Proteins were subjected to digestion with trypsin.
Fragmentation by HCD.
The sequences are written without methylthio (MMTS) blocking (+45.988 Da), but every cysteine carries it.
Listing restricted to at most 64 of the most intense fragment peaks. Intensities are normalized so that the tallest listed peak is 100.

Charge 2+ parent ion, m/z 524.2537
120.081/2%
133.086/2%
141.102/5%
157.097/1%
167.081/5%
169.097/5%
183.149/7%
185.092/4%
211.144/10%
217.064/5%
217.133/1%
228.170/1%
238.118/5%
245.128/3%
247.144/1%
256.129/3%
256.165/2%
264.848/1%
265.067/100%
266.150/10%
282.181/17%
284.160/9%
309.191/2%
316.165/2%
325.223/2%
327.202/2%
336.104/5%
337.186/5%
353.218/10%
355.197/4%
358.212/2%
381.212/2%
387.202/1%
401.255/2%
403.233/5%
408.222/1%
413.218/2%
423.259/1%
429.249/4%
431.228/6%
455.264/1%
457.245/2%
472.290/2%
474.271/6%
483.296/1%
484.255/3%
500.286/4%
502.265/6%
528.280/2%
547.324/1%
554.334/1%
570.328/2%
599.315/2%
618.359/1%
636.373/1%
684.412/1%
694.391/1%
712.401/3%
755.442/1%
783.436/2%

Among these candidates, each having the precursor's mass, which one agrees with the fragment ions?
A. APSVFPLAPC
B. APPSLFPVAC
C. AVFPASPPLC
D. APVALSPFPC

Candidate A.

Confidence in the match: 99%
Fragment assignments: 120.081: imm(F) | 141.102: a2 | 157.097: internal PS-CO | 167.081: internal PS-H2O | 169.097: b2 | 183.149: internal PL-CO | 185.092: internal PS | 211.144: internal PL | 217.133: internal FP-CO | 238.118: b3-H2O | 245.128: internal FP | 247.144: internal VF | 256.129: b3 | 265.067: y2 | 266.150: internal PSV-H2O | 282.181: internal PLA | 284.160: internal PSV | 327.202: a4 | 336.104: y3 | 337.186: b4-H2O | 355.197: b4 | 358.212: internal FPL | 429.249: internal FPLA | 431.228: internal PSVF | 474.271: a5 | 484.255: b5-H2O | 502.265: b5 | 528.280: internal PSVFP | 599.315: b6 | 694.391: b7-H2O | 712.401: b7 | 755.442: a8 | 783.436: b8